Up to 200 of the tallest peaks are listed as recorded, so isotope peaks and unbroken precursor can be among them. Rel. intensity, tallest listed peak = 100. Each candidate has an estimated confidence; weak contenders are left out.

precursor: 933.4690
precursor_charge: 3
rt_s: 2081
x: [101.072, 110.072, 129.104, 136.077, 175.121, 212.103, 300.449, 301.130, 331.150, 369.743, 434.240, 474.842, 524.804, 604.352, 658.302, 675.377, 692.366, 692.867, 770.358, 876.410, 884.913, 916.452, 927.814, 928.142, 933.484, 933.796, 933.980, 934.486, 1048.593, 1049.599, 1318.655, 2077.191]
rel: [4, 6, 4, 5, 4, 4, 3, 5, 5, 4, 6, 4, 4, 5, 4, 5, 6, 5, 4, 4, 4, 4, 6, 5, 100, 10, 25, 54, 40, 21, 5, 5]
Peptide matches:
  NPHYFMKDQYGQQLPYLAGITWK, 60%
What each peak is: y9 at 1048.593; y9 iso1 at 1049.599; imm. H at 110.072; y3 at 434.240; imm. Y at 136.077; y5 at 604.352; HY internal at 301.130; b3-H2O at 331.150; y6 at 675.377; y1-H2O at 129.104; b2 at 212.103; y9 2+ at 524.804; imm. Q at 101.072

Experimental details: The sample was sourced from Acididesulfobacillus acetoxydans. Conditions of this sample: strain: DSM 29876; material: cells; medium: anoxic basal medium with glycerol and yeast extract; time: mid-exponential phase; treatment: nitrate as electron acceptor (20 mM nitrate). Proteins were digested with trypsin. The instrument in this experiment was Orbitrap Exploris 480; ions were fragmented by HCD.